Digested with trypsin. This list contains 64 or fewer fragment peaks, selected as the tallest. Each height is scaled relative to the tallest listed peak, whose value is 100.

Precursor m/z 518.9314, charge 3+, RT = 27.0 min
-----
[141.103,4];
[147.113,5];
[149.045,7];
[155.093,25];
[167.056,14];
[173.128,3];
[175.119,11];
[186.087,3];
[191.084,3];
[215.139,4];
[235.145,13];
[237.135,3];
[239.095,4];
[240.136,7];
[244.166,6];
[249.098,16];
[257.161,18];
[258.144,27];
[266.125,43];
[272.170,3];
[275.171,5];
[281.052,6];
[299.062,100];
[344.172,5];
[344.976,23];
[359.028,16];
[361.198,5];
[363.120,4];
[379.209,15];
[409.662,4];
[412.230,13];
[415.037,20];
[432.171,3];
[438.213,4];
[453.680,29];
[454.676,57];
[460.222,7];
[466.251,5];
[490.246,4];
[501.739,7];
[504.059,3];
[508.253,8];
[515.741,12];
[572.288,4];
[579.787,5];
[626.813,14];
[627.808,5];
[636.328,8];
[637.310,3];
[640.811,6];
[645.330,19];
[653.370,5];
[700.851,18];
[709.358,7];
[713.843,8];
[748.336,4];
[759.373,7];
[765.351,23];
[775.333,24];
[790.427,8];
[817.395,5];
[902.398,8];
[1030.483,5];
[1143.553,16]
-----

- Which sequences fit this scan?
  HQLEQEHQLHQK
Reliability: secure, 99%

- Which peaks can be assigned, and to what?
  147.113 -> y1; 249.098 -> b2-17; 257.161 -> y2-18; 258.144 -> y2-17; 266.125 -> b2; 275.171 -> y2; 361.198 -> b3-18; 379.209 -> b3; 412.230 -> y3; 490.246 -> b4-18; 508.253 -> b4; 515.741 -> b8^2; 572.288 -> b9^2; 579.787 -> y9-18^2; 636.328 -> y10-18^2; 640.811 -> b10^2; 645.330 -> y10^2; 653.370 -> y5; 700.851 -> y11-17^2; 709.358 -> y11^2; 748.336 -> b6-17; 765.351 -> b6; 790.427 -> y6; 902.398 -> b7; 1030.483 -> b8; 1143.553 -> b9

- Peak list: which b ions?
  b2, b3, b4, b6, b7, b8, b9 and b10.

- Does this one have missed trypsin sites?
  No.

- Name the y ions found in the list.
  y1, y2, y3, y5, y6, y10 and y11.

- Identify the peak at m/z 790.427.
  The peak at m/z 790.427 is assigned to y6, which represents the last 6 residues (HQLHQK), charge 1+.